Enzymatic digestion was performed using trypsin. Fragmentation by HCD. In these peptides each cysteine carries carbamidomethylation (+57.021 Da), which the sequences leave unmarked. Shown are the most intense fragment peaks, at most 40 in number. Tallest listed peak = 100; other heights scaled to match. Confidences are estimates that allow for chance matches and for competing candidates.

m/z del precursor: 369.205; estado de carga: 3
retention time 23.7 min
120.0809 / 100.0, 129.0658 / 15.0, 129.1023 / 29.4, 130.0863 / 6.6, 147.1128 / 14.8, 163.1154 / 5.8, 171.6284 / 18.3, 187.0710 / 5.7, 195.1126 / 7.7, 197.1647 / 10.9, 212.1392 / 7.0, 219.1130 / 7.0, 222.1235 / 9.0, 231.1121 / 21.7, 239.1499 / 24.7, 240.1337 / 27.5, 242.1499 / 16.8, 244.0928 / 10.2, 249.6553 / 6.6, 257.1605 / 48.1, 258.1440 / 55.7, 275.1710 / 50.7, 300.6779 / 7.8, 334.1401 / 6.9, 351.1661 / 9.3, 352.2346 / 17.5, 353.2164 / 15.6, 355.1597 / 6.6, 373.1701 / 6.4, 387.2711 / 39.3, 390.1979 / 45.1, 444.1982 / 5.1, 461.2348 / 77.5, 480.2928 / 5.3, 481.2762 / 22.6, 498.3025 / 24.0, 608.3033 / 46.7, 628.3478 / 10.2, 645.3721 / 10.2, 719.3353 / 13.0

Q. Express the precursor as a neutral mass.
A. The expression (m/z − 1.00728) × 3 evaluates to 1104.593 Da.

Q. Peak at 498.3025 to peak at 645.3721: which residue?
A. The gap comes to 147.0696. The residue that fits is phenylalanine (F), residue mass 147.0684.

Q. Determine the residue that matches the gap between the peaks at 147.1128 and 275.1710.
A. That is a gap of 128.0582, so it matches glutamine (Q) (residue mass 128.0586).

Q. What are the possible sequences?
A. KQIQFADQK
ID confidence: near certain

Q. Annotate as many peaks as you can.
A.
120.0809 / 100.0 b_2-H2O²⁺, 129.0658 / 15.0 none, 129.1023 / 29.4 y_1-H2O, 130.0863 / 6.6 y_1-NH3, 147.1128 / 14.8 y_1, 163.1154 / 5.8 none, 171.6284 / 18.3 none, 187.0710 / 5.7 int(AD), 195.1126 / 7.7 none, 197.1647 / 10.9 none, 212.1392 / 7.0 none, 219.1130 / 7.0 int(FA), 222.1235 / 9.0 none, 231.1121 / 21.7 none, 239.1499 / 24.7 b_2-H2O, 240.1337 / 27.5 b_2-NH3, 242.1499 / 16.8 int(QI), 244.0928 / 10.2 int(DQ), 249.6553 / 6.6 b_4²⁺, 257.1605 / 48.1 b_2, 258.1440 / 55.7 y_2-NH3, 275.1710 / 50.7 y_2, 300.6779 / 7.8 none, 334.1401 / 6.9 int(FAD), 351.1661 / 9.3 none, 352.2346 / 17.5 b_3-H2O, 353.2164 / 15.6 b_3-NH3, 355.1597 / 6.6 none, 373.1701 / 6.4 y_3-NH3, 387.2711 / 39.3 none, 390.1979 / 45.1 y_3, 444.1982 / 5.1 none, 461.2348 / 77.5 y_4, 480.2928 / 5.3 b_4-H2O, 481.2762 / 22.6 b_4-NH3, 498.3025 / 24.0 b_4, 608.3033 / 46.7 y_5, 628.3478 / 10.2 b_5-NH3, 645.3721 / 10.2 b_5, 719.3353 / 13.0 y_6-NH3